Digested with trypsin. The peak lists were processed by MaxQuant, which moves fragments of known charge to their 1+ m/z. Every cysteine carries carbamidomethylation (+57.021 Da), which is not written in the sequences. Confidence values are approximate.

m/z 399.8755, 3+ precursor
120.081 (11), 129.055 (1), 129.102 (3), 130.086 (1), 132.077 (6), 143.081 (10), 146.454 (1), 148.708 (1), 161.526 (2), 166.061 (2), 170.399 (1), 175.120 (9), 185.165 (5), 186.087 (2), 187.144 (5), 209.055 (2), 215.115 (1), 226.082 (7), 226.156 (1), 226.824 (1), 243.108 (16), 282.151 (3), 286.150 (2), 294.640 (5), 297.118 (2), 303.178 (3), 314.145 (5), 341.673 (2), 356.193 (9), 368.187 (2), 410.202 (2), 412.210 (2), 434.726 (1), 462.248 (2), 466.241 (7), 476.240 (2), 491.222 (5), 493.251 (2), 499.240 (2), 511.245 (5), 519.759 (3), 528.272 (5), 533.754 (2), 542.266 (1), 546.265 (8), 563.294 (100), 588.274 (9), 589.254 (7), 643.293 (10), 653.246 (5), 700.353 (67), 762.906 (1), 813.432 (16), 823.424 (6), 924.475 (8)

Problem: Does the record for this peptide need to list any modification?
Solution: No, nothing to report.

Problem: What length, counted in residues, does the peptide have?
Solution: The peptide has 10 residues.

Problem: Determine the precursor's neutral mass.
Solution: It comes to 1196.605 Da, via (m/z − 1.00728) × 3.

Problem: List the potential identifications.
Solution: {"AANQIHPYQR": "99%"}

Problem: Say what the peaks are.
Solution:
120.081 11 ?
129.055 1 ?
129.102 3 ?
130.086 1 ?
132.077 6 ?
143.081 10 b2+
146.454 1 ?
148.708 1 ?
161.526 2 ?
166.061 2 ?
170.399 1 ?
175.120 9 y1+
185.165 5 ?
186.087 2 int AN
187.144 5 ?
209.055 2 ?
215.115 1 int NQ-CO
226.082 7 ?
226.156 1 ?
226.824 1 ?
243.108 16 int NQ
282.151 3 y4++
286.150 2 y2-NH3+
294.640 5 ?
297.118 2 ?
303.178 3 y2+
314.145 5 int ANQ
341.673 2 ?
356.193 9 int NQI
368.187 2 ?
410.202 2 ?
412.210 2 ?
434.726 1 ?
462.248 2 ?
466.241 7 y3+
476.240 2 ?
491.222 5 ?
493.251 2 int NQIH
499.240 2 ?
511.245 5 ?
519.759 3 y8-NH3++
528.272 5 y8++
533.754 2 ?
542.266 1 ?
546.265 8 y4-NH3+
563.294 100 y4+
588.274 9 ?
589.254 7 ?
643.293 10 ?
653.246 5 ?
700.353 67 y5+
762.906 1 ?
813.432 16 y6+
823.424 6 ?
924.475 8 y7-NH3+

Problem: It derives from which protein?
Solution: Mediator of RNA polymerase II transcription subunit 8 (LOC118281589, A0A2H1V5H4, Spodoptera frugiperda), residues 242 to 251; it is shared, with other genes numbering 1.

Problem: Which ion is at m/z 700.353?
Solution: Peak at m/z 700.353, assigned y5+: the last 5 residues (HPYQR), charge 1+.